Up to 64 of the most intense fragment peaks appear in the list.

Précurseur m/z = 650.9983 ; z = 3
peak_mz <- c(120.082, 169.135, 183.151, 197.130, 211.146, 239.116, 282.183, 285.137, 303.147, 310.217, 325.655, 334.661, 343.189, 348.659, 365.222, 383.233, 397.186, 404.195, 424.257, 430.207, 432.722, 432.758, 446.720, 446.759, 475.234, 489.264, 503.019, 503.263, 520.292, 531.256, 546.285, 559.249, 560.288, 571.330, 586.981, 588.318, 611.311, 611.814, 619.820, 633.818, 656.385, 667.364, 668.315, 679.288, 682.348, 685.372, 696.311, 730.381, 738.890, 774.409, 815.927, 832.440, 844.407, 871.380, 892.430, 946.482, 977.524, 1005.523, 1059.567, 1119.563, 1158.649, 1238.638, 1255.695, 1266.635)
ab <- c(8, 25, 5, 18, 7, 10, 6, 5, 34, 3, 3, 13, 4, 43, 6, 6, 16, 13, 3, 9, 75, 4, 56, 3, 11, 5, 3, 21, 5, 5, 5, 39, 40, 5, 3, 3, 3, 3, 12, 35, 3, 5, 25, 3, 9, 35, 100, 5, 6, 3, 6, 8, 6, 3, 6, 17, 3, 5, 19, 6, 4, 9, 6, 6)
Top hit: RGSEEHPVINFPLATHF
Estimated probability: 99%
Precursor error: -0.9 ppm
Intensity explained: 83%
Cleavages seen: 12 of 16
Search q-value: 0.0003
Protein: Single-stranded DNA-binding protein, mitochondrial (LOC113508427, A0A7E5X262)
Location: 52-68
Protein's organism: Trichoplusia ni
Neutral mass: 1949.973 Da
Order not shown by the fragments: R1-E4, H16-F17
Fragment ions: {"120.082": "imm(F)", "169.135": "PV-CO internal", "183.151": "PL-CO internal", "197.130": "PV internal", "211.146": "PL internal", "239.116": "TH internal", "282.183": "PLA internal", "285.137": "y(2)-H2O", "303.147": "y(2)", "310.217": "PVI internal", "343.189": "y(6)++", "348.659": "b(6)++", "383.233": "PLAT internal", "397.186": "b(7)++", "404.195": "y(3)", "424.257": "PVIN internal", "430.207": "b(4)", "446.720": "b(8)++", "475.234": "y(4)", "503.263": "b(9)++", "520.292": "PLATH internal", "531.256": "a(5)", "559.249": "b(5)", "560.288": "b(10)++", "571.330": "PVINF internal", "588.318": "y(5)", "633.818": "b(11)++", "667.364": "y(6)-H2O", "668.315": "a(6)", "679.288": "b(6)-NH3", "682.348": "b(12)++", "685.372": "y(6)", "696.311": "b(6)", "730.381": "b(13)-NH3++", "738.890": "b(13)++", "774.409": "b(14)++", "815.927": "b(15)-H2O++", "832.440": "y(7)", "892.430": "b(8)", "946.482": "y(8)", "977.524": "a(9)", "1005.523": "b(9)", "1059.567": "y(9)", "1119.563": "b(10)", "1158.649": "y(10)", "1238.638": "a(11)", "1255.695": "y(11)", "1266.635": "b(11)"}

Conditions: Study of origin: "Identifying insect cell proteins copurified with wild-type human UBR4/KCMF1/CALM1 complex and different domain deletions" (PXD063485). Source species: Trichoplusia ni. The protease here was trypsin. Acquisition: HCD on Orbitrap Exploris 480.